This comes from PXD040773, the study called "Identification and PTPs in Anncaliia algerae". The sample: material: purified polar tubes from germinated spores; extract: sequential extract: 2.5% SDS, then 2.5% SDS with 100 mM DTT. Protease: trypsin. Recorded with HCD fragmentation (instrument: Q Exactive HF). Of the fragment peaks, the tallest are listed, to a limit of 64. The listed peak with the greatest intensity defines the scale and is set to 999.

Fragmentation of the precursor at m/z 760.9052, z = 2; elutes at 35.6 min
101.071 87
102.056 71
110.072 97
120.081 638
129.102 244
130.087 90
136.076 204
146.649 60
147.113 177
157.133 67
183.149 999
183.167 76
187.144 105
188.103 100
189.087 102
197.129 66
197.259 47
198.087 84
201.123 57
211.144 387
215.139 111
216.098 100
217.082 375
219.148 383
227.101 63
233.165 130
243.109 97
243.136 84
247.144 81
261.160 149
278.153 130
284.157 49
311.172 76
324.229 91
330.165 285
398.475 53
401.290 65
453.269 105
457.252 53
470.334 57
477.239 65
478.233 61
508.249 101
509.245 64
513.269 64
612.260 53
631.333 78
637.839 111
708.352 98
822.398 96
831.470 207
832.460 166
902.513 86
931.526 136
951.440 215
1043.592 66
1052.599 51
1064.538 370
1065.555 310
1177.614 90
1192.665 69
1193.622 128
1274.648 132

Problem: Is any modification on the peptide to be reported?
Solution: No modifications to list.

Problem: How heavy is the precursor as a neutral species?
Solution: The m/z less the proton mass (1.00728), all multiplied by 2, is 1519.796 Da.

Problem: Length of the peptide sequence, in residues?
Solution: Residues: 13.

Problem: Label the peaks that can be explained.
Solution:
120.08	immonium F
219.15	a2+
1064.54	y9+
129.10	y1-H2O+
951.44	y8+
147.11	y1+
1274.65	y11+
278.15	y2+
637.84	y11++
453.27	int PILE
508.25	y4+
708.35	y6+
822.40	y7+
324.23	int PIL
130.09	y1-NH3+
1177.61	y10+
247.14	b2+
102.06	immonium E

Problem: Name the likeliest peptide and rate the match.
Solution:
* FVPILENSLTEMK, near certain

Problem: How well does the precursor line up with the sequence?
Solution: The computed m/z is 760.9051; the error is therefore +0.2 ppm.